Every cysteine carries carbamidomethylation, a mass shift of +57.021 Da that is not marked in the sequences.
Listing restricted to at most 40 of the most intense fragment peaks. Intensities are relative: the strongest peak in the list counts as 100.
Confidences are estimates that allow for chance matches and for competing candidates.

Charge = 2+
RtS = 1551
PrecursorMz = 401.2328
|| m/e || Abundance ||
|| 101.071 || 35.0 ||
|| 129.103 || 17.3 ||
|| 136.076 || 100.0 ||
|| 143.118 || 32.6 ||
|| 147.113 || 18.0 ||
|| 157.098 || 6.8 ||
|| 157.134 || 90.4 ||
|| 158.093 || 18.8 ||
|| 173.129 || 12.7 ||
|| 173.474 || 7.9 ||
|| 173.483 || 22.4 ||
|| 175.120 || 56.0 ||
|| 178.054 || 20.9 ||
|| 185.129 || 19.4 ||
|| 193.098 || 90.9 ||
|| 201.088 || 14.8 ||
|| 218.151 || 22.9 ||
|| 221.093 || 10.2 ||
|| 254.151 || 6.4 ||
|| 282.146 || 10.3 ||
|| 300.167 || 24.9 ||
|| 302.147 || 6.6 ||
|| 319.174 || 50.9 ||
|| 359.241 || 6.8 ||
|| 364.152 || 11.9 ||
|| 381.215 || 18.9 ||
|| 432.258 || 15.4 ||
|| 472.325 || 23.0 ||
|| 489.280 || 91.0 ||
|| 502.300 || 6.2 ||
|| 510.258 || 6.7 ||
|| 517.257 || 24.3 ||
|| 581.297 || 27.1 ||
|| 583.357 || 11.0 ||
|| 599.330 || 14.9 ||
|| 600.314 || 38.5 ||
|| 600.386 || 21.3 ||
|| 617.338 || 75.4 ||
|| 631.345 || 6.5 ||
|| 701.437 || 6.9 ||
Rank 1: ALQGIGSR
How sure: 99%
Runners-up: none found
Elemental formula: C33H60N12O11
Theoretical neutral mass: 800.4505 Da
Mass error: +0.7 ppm
Cleavages seen: 5 of 7
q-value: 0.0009
From protein: Methyl-accepting chemotaxis protein (DVU_0170, Q72FP3)
Protein positions: 523-530
Protein's organism: Nitratidesulfovibrio vulgaris
Matched peaks:
ion	m/z
y5	489.280
a2	157.134
y6	617.338
y1	175.120
y3	319.174
y6-NH3	600.314
immonium Q	101.071
y6-H2O++	300.167
b2	185.129
y1-NH3	158.093
y4	432.258
y6-H2O	599.330
y3-NH3	302.147

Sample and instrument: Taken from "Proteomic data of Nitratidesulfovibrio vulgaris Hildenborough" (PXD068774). The biological material was derived from Nitratidesulfovibrio vulgaris str. Hildenborough. The sample: strain: Hildenborough DSM 644; material: whole cell pellet; treatment: no sulfamethoxazole; dose: 0 µM; medium: hydrogen, acetate, sulfate; time: day 31, late stationary phase; extract: tryptic digest of crude extract. Cleaved with trypsin. Recorded with HCD fragmentation (instrument: Orbitrap Fusion).